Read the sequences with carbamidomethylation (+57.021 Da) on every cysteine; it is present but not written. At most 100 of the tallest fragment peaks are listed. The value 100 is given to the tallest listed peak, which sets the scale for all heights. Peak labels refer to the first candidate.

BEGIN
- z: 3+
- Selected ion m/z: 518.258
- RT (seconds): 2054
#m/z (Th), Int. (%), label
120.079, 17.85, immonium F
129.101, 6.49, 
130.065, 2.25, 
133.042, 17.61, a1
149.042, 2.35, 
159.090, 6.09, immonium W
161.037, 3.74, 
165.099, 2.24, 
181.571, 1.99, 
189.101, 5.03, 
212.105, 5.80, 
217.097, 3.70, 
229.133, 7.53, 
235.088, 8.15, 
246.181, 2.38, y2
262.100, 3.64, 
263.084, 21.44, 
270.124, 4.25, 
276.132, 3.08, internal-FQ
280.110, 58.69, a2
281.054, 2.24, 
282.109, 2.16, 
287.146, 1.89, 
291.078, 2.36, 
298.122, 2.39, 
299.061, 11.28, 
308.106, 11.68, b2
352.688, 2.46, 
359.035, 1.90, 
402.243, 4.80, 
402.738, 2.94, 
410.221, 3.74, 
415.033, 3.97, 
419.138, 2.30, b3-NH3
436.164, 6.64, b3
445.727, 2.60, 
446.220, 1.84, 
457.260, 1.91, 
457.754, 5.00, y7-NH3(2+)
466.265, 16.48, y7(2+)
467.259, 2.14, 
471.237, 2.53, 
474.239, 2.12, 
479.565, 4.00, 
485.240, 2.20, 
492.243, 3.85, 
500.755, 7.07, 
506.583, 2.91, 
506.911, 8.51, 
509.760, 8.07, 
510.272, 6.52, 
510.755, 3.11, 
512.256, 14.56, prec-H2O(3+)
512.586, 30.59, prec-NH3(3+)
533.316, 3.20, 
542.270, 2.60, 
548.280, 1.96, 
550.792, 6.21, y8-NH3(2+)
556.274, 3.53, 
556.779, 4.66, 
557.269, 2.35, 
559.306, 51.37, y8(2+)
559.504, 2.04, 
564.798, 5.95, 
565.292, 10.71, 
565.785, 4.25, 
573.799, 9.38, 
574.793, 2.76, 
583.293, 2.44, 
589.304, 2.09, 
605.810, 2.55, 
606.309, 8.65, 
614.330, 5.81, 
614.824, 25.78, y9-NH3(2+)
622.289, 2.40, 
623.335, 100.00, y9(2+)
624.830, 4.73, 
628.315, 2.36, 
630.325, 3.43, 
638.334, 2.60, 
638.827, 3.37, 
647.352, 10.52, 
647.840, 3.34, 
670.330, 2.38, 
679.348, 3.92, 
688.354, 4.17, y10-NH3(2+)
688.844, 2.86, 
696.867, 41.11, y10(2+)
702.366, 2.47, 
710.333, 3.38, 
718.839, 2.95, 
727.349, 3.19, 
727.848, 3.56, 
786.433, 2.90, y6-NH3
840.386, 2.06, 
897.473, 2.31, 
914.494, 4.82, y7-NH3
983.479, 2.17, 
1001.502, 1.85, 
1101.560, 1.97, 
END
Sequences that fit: {"CFQWQRNMRKV": "99%"}
Modifications: only the fixed ones | Calculated monoisotopic mass: 1551.7551 Da | Matched intensity: 57% | Backbone bonds with an ion: 5 of 10 | Protein's organism: Homo sapiens | Order not fixed by the main ion series: Q5-R9, K10-V11

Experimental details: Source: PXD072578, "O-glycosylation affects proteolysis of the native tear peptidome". Organism of origin: Homo sapiens. Sample conditions: material: tear fluid; extract: endogenous peptides (10 kDa filtrate). No enzymatic digestion preceded the measurement of these peptides. Instrument: Orbitrap Eclipse, HCD.